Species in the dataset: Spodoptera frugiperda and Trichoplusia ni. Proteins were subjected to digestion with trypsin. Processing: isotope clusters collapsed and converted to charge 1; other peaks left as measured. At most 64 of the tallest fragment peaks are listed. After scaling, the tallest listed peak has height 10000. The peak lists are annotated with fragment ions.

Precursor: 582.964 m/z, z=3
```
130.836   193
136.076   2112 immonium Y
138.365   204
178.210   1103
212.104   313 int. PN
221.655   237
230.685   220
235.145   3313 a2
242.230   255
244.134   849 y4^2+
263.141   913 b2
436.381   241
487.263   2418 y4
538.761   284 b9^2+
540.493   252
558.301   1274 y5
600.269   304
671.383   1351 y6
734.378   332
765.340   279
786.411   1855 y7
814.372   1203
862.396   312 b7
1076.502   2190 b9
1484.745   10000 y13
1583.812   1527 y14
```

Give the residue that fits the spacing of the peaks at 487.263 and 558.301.
Taking the difference yields 71.038, in agreement with alanine (A), residue mass 71.037.

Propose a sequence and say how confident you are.
YVAERNEVDIAPNTR [0.99]